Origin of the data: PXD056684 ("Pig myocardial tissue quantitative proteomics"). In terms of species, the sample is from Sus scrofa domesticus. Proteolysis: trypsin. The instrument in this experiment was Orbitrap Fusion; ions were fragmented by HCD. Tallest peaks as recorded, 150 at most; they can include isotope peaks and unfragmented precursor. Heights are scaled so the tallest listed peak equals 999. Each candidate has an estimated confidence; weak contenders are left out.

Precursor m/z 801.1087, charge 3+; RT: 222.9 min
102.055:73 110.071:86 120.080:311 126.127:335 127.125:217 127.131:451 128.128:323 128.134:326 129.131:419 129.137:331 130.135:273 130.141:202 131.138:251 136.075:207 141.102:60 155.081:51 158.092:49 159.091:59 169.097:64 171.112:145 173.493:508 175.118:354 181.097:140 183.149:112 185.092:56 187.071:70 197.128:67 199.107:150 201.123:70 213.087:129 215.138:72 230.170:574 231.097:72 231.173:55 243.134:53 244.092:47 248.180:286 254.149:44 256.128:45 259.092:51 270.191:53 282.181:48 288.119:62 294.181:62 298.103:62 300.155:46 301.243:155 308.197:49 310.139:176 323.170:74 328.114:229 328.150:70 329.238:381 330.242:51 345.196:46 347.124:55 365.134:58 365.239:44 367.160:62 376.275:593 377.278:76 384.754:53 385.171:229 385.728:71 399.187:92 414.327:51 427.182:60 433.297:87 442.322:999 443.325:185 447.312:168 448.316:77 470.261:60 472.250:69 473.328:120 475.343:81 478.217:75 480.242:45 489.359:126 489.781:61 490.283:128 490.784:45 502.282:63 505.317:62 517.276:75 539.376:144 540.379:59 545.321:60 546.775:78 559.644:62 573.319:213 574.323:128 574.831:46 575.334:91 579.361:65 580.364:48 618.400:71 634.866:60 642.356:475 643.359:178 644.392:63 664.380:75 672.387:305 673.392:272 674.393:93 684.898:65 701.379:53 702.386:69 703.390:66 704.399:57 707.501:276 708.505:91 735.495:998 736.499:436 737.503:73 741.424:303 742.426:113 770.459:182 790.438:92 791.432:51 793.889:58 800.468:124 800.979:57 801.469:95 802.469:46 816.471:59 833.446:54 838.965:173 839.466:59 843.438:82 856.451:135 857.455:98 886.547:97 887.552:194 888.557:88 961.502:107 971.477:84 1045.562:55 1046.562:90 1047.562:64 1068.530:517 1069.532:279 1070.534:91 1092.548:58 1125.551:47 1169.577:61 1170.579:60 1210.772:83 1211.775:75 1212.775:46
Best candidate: (tmt)-VLPPVPTEGLTPDDVPALADR (99%)
Molecular formula: C105[13C]4H178N25[15N]O34 | Mass error: -2.5 ppm | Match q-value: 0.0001 | Neutral mass: 2400.304 Da
What each peak is: 175.118 (y1) | 181.097 (y3(2+)) | 642.356 (y6) | 741.424 (y7) | 856.451 (y8) | 971.477 (y9) | 1068.530 (y10) | 1169.577 (y11) | 329.238 (b1) | 442.322 (b2) | 539.376 (b3) | 735.495 (b5) | 158.092 (y1-NH3) | 301.243 (a1) | 414.327 (a2) | 707.501 (a5) | 282.181 (internal-PAL) | 288.119 (internal-TEG) | 294.181 (internal-PPV) | 300.155 (internal-EGL) | 308.197 (internal-LPP) | 310.139 (internal-PTE-H2O) | 328.114 (internal-PDD) | 328.150 (internal-PTE) | 385.171 (internal-PTEG) | 427.182 (internal-PDDV) | 102.055 (E immonium) | 230.170 (intact tag) | 126.127 (tag reporter) | 127.125 (tag reporter) | 127.131 (tag reporter) | 128.128 (tag reporter) | 128.134 (tag reporter) | 129.131 (tag reporter) | 129.137 (tag reporter) | 130.135 (tag reporter) | 130.141 (tag reporter) | 131.138 (tag reporter) | 231.173 (intact tag 13C) | 330.242 (b1 13C) | 443.325 (b2 13C) | 540.379 (b3 13C) | 643.359 (y6 13C) | 708.505 (a5 13C) | 736.499 (b5 13C) | 737.503 (b5 13C2) | 742.426 (y7 13C) | 857.455 (y8 13C) | 1069.532 (y10 13C) | 1070.534 (y10 13C2) | 1170.579 (y11 13C)